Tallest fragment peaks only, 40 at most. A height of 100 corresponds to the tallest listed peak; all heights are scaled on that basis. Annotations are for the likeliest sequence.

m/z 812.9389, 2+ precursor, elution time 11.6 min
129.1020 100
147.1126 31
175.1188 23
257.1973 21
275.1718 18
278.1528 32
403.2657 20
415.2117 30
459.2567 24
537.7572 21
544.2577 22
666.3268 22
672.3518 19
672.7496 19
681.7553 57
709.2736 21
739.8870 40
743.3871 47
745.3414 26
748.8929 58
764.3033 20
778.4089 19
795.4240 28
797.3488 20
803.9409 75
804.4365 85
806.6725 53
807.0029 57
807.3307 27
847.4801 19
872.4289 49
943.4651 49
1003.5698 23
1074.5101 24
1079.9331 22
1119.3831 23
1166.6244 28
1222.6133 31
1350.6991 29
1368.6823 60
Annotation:
147.1126  y1
275.1718  y2
403.2657  y3
1003.5698  y9
1166.6244  y10
1368.6823  y12
748.8929  y13(2+)
257.1973  b2
459.2567  b4
778.4089  b7
1222.6133  b11
1350.6991  b12
739.8870  b13(2+)
129.1020  y1-18
803.9409  precursor-18(2+)
804.4365  precursor-18(2+) M+1
Hits: {"KKSDYGVMLAEKQK": "99%"}
Molecular formula: C71H121N19O22S | Calculated mass: 1623.8654 Da | Mass error: -1.3 ppm | Share of listed intensity explained: 48% | Protein match: Small ribosomal subunit protein uS4 (rpsD, B2UNG3) | Position in protein: 44-57 | Species: Akkermansia muciniphila | Observed mass: 1623.863 Da | Residues whose order the peaks leave open: S3-D4, G6-V7, M8-E11

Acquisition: The sample was sourced from Akkermansia muciniphila ATCC BAA-835. Recorded for this sample: strain: MucT (ATCC BAA-835); material: cells; medium: basal medium; treatment: vehicle control; time: 21 h. The proteins underwent trypsin digestion. Data were collected with HCD fragmentation on Orbitrap Exploris 480.